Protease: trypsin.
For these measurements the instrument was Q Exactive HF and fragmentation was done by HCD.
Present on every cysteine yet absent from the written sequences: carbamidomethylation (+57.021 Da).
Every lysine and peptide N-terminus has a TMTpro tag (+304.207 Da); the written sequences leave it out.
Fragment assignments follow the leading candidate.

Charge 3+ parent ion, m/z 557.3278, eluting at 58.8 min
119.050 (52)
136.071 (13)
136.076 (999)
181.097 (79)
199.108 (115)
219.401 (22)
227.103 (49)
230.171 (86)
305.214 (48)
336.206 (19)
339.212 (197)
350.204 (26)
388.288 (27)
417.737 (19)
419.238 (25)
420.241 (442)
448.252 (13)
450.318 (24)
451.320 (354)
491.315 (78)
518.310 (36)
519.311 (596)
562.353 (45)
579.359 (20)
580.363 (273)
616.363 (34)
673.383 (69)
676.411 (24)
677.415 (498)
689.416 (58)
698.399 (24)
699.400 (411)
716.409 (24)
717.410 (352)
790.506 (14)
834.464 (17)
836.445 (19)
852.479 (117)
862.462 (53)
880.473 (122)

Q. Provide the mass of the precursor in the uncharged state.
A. 1668.962 Da, the result of (m/z minus 1.00728) times 3.

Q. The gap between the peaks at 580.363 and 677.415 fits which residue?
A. They sit 97.052 apart, and that matches proline (P) (residue mass 97.053).

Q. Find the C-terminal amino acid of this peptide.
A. K (lysine).

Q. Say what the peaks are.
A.
451.320 → y1
580.363 → y2
677.415 → y3
339.212 → y3^2+
790.506 → y4
420.241 → b1
519.311 → b2
616.363 → b3
717.410 → b4
880.473 → b5
562.353 → y2-H2O
699.400 → b4-H2O
862.462 → b5-H2O
491.315 → a2
689.416 → a4
852.479 → a5
181.097 → internal PT-H2O
199.108 → internal PT
227.103 → internal PE
136.076 → Imm-Y
305.214 → whole tag

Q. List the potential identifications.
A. DVPTYLPEK - high, 99%

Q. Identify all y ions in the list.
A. y1, y2, y3 and y4.

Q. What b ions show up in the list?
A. b1, b2, b3, b4 and b5.

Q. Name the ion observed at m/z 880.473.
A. The peak at m/z 880.473 comes from b5, that is, the first 5 residues (DVPTY), charge 1+.

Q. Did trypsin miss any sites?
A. None were missed.